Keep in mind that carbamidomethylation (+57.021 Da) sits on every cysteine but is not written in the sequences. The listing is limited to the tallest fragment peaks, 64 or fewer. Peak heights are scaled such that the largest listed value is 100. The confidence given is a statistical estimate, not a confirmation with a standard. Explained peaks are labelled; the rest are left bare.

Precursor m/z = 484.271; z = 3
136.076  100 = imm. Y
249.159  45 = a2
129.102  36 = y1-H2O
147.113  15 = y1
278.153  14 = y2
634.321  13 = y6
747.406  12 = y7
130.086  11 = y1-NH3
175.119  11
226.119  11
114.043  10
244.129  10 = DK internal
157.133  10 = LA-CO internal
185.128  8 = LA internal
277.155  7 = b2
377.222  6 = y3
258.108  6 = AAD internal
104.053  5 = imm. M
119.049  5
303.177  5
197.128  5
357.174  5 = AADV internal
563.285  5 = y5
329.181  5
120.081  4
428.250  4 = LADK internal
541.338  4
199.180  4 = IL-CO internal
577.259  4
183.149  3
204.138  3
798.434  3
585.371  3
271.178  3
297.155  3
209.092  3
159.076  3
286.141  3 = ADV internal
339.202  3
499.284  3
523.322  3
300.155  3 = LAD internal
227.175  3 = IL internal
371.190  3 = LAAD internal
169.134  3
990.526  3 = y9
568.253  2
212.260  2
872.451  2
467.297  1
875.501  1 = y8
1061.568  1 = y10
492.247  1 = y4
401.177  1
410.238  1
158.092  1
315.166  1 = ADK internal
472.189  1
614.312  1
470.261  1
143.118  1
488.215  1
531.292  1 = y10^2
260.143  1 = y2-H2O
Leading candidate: YILADKLAADVMK - almost certain
Calculated mass: 1449.7901 Da; Intensity explained: 74%; Bonds covered: 11 of 12; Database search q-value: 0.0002; Precursor neutral mass: 1449.791 Da; Order taken from the database: Y1-I2

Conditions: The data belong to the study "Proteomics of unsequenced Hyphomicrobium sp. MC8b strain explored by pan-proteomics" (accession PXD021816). Sample: Hyphomicrobium sp. MC8b. Recorded for this sample: strain: MC8b; material: cells; medium: mineral minimal medium; time: exponential phase; genome: PRJEB40967. The digest was prepared with trypsin. Data acquired on Q Exactive HF.